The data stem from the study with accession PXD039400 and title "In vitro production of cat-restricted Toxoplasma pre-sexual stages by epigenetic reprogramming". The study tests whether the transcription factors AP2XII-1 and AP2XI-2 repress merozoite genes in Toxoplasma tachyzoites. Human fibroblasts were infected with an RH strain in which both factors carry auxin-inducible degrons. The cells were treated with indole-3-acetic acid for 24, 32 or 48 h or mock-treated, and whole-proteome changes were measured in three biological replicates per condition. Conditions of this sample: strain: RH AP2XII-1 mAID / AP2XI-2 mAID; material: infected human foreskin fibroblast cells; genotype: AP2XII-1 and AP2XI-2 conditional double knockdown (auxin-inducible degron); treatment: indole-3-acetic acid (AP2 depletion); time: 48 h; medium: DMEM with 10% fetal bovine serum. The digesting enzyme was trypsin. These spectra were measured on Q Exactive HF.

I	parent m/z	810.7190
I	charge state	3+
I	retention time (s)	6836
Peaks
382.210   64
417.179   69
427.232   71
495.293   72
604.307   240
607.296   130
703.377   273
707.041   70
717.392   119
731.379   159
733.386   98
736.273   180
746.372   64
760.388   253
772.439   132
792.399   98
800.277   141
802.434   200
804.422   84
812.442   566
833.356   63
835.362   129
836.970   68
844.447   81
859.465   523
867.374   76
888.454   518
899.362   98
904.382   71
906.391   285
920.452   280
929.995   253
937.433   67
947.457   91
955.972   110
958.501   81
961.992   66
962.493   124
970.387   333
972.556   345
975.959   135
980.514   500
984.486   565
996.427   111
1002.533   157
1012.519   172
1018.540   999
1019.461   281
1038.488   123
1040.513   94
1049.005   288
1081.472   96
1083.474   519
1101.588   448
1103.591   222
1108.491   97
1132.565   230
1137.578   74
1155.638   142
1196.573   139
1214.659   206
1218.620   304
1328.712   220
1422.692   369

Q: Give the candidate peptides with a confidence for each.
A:
1) EGFEGAMNEHNIEIGVVGEDRK: 0.99

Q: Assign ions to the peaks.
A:
| m/z | ion |
|---|---|
| 604.307 | y5 |
| 703.377 | y6 |
| 733.386 | y13 2+ |
| 802.434 | y7 |
| 859.465 | y8 |
| 920.452 | y16 2+ |
| 947.457 | y17-NH3 2+ |
| 955.972 | y17 2+ |
| 972.556 | y9 |
| 975.959 | y18-NH3 2+ |
| 984.486 | y18 2+ |
| 1049.005 | y19 2+ |
| 1101.588 | y10 |
| 1214.659 | y11 |
| 1328.712 | y12 |

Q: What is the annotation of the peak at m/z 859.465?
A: The ion y8 accounts for m/z 859.465: the last 8 residues (GVVGEDRK), charge 1+.